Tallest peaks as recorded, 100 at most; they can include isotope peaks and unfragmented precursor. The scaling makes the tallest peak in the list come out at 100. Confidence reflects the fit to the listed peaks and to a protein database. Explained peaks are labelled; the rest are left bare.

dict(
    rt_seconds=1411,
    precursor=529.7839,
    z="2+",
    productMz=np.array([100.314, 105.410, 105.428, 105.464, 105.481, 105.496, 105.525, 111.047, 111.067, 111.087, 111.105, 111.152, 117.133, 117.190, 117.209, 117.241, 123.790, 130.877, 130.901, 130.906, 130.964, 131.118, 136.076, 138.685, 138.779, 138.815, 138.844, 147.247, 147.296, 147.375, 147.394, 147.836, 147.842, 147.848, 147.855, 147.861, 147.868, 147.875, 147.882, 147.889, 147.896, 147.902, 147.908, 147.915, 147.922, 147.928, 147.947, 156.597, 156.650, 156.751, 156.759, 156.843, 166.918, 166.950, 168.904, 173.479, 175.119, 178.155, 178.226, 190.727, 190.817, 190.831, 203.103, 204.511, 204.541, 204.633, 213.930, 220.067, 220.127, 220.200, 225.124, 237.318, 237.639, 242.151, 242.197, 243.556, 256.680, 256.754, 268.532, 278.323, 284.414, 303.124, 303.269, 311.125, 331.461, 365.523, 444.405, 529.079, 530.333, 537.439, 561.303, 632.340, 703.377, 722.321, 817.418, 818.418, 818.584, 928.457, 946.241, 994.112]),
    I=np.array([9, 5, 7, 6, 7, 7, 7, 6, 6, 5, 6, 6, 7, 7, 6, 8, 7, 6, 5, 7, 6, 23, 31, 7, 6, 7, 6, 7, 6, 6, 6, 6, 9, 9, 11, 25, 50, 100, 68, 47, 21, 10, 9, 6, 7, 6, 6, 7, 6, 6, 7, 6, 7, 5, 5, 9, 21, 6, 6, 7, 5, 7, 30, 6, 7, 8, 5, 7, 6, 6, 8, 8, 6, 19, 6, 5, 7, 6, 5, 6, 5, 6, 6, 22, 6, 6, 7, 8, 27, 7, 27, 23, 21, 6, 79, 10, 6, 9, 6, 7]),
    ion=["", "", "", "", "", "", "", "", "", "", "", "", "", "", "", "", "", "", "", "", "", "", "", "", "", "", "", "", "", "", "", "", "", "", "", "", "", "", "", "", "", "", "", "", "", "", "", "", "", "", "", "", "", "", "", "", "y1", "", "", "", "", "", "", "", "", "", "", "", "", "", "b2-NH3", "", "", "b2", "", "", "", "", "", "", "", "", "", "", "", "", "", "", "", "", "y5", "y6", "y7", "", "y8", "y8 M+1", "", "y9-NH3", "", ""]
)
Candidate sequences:
  LQNAAASIDR (confident)
Explained intensity: 18%; Protein match: L-lactate permease (DVU_2683, Q728C1); Residues: 476-485; Stretches of unproven order: L1-Q2, A6-D9

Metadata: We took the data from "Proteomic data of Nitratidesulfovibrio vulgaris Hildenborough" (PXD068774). The sample analysed here came from Nitratidesulfovibrio vulgaris str. Hildenborough. Cell pellets freeze-thaw lysed, deoxycholate, DTT/IAA, in-solution trypsin digestion, BSA spike, C18 ziptip desalting; nanoLC C18 120-min gradient, Orbitrap Fusion positive mode, CID MS2 in ion trap, label-free. Recorded for this sample: strain: Hildenborough DSM 644; material: whole cell pellet; treatment: no sulfamethoxazole; dose: 0 µM; medium: hydrogen, acetate, sulfate; time: day 31, late stationary phase; extract: tryptic digest of crude extract. The protein sample was treated with trypsin for digestion. Setup: Orbitrap Fusion, HCD.